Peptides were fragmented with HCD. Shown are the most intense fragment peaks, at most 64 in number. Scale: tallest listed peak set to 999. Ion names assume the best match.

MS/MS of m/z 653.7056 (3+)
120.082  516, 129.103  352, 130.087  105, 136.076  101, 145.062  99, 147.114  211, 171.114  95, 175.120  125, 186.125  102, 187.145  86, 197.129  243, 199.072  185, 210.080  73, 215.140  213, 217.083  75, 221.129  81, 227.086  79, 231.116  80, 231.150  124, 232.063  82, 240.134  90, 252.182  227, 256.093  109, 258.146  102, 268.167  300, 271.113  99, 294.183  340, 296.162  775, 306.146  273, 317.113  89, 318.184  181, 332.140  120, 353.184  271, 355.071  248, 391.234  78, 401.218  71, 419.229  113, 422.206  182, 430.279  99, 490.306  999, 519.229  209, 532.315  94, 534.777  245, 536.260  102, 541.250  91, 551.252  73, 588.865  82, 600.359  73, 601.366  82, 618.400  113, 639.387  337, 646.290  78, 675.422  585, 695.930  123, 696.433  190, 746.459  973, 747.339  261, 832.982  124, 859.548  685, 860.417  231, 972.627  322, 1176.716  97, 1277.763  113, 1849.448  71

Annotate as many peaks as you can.
- y1 +K, 147.114
- y2 +F, 294.183
- y3^2+ +V, 197.129
- y4 +P, 490.306
- y5 +K, 618.400
- y6 +G, 675.422
- y7 +A, 746.459
- y8 +L, 859.548
- y8^2+, 430.279
- y9 +L, 972.627
- y11 +GF, 1176.716
- y11^2+, 588.865
- y12 +T, 1277.763
- y12^2+, 639.387
- y13^2+ +I, 695.930
- b3 +[Gln->pyro-Glu]-QAL, 296.162
- b4 +G, 353.184
- y1-H2O, 129.103
- y1-NH3, 130.087
- b5-H2O, 422.206
- b6-H2O, 551.252
- a3, 268.167
- int. GS, 145.062
- int. LG, 171.114
- int. GK, 186.125
- int. IT-CO, 187.145
- int. SE-H2O, 199.072
- int. IT, 215.140
- int. SE, 217.083
- int. LGS-H2O, 240.134
- int. LGS, 258.146
- int. TGF, 306.146
- int. GFL, 318.184
- int. ITGF, 419.229
- immonium F, 120.082
- y13^2+ isotope, 696.433

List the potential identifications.
#1 [Gln->pyro-Glu]-QALGSEITGFLLAGKPVFK [confident]

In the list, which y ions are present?
y1, y2, y3, y4, y5, y6, y7, y8, y9, y11, y12 and y13.

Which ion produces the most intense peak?
You are looking at y4 at m/z 490.306, which corresponds to the last 4 residues (PVFK), charge 1+.

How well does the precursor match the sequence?
Theory gives m/z 653.7032; the error is then +3.7 ppm.